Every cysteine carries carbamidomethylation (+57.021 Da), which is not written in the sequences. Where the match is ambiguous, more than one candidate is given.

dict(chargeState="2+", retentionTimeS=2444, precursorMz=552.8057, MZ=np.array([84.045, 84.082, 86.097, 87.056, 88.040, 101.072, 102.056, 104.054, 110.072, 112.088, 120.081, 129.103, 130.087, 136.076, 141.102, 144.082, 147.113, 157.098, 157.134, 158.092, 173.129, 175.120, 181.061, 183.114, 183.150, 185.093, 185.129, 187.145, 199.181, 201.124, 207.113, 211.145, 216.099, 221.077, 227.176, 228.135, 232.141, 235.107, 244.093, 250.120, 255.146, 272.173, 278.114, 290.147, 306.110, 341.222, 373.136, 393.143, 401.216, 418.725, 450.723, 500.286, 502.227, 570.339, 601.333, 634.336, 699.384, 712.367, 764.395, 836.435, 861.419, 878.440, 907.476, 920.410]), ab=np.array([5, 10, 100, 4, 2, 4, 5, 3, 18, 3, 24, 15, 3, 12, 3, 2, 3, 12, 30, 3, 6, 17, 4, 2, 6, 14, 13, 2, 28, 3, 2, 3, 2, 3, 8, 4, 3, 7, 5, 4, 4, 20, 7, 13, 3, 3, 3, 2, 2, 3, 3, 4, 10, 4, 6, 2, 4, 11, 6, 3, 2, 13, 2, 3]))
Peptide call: IINYTVEPR (fairly high)
Theoretical neutral mass: 1103.5975 Da; Error: -0.6 ppm; Share of listed intensity explained: 51%; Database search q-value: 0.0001; Protein match: Signal recognition particle receptor FtsY (ftsY, Q1PUX2); Residues: 24-32; Species: Kuenenia stuttgartiensis; Precursor neutral mass: 1103.597 Da
Peaks accounted for: {"86.097": "imm. L/I", "199.181": "a2", "272.173": "y2", "175.120": "y1", "878.440": "y7", "136.076": "imm. Y", "227.176": "b2", "278.114": "internal NY", "764.395": "y6", "601.333": "y5", "173.129": "internal TV-CO", "102.056": "imm. E", "84.045": "imm. E-H2O", "255.146": "y2-NH3", "250.120": "internal NY-CO", "87.056": "imm. N", "228.135": "internal IN", "500.286": "y4", "158.092": "y1-NH3", "201.124": "internal TV", "112.088": "imm. R-NH3", "341.222": "b3", "861.419": "y7-NH3", "401.216": "y3", "183.114": "internal TV-H2O"}

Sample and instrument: The study covers Candidatus Kuenenia stuttgartensis and Candidatus Brocadia sapporoensis. Recorded for this sample: material: enrichment culture biomass. The proteins had been digested by trypsin. Which instrument and fragmentation? Q Exactive and HCD.